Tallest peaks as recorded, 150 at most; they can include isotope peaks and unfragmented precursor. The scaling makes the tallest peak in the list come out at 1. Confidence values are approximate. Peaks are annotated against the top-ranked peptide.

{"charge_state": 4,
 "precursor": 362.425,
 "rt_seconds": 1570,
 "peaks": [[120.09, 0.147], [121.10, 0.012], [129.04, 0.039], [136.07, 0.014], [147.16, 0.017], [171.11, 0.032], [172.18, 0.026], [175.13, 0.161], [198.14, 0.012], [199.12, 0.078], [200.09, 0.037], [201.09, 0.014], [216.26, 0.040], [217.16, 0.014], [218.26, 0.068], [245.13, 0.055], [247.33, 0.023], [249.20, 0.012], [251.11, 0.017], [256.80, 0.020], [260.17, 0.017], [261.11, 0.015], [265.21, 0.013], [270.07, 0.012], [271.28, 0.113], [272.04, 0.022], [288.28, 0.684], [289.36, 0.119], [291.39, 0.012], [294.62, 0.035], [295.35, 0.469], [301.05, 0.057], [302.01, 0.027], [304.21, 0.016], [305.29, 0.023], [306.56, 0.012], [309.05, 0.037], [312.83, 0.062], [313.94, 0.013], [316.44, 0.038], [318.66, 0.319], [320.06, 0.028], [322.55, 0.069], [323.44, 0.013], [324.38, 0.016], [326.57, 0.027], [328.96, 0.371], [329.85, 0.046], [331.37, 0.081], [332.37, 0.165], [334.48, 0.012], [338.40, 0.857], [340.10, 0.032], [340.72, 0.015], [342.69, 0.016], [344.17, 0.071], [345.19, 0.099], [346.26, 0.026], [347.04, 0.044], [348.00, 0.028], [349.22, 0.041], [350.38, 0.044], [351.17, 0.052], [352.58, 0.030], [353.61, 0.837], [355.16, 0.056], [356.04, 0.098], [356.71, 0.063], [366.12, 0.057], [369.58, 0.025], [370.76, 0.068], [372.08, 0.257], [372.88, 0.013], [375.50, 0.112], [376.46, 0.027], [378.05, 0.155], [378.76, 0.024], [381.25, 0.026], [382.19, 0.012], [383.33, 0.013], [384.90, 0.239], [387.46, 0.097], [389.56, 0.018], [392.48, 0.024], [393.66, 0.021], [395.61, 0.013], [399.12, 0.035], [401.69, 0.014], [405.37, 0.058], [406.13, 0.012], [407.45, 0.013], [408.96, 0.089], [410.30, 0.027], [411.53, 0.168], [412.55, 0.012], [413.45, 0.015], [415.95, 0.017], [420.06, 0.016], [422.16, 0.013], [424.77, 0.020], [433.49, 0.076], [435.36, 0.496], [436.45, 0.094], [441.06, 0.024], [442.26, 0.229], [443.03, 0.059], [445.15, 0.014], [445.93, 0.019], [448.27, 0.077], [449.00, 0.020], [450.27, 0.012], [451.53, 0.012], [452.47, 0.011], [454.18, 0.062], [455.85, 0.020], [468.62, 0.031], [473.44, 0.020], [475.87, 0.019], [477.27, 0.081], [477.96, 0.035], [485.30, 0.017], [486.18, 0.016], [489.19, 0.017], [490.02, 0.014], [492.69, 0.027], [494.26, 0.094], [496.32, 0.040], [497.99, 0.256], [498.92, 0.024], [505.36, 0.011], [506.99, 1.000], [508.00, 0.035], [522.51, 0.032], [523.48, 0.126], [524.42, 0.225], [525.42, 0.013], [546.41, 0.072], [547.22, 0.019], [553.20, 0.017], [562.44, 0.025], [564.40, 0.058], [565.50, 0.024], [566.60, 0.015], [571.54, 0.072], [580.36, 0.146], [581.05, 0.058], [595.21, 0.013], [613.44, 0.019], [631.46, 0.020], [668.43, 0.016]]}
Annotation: b8++ = 506.99, b8+++ = 338.40, y2 = 288.28, y3 = 435.36, b7+++ = 295.35, y7+++ = 318.66, b8-H2O++ = 497.99, b6++ = 384.90, b7++ = 442.26, y9+++ = 411.53, y1 = 175.13, imm F = 120.09, b9++ = 580.36, y2-NH3 = 271.28, b9+++ = 387.46, b4 = 494.26, y3 iso1 = 436.45, y6++ = 408.96, y5-H2O++ = 331.37, y7++ or b4-NH3 = 477.27, y4 = 564.40, b2 = 216.26, y4 iso1 = 565.50
Top hit: SKYDHHDEFLR
Certainty: 0.99
Alternatives: none found
Modifications: none | Elemental formula: C64H91N19O20 | Theoretical neutral mass: 1445.6688 Da | Backbone bonds with an ion: 8 of 10 | Precursor neutral mass: 1445.671 Da | Order not fixed by the main ion series: S1-K2, Y3-D4

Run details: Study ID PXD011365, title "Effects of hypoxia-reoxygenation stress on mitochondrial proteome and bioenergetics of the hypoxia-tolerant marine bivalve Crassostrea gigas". Sample from Magallana gigas. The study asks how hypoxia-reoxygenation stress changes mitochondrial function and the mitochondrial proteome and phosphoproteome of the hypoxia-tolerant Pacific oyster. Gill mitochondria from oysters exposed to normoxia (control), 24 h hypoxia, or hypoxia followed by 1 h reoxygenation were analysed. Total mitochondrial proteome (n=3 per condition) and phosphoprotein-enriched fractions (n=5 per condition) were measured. The sample: material: gill mitochondria. Digestion enzyme: trypsin. Fragment ions were generated by CID. Fragments were measured at unit resolution, so match them within 0.5 m/z.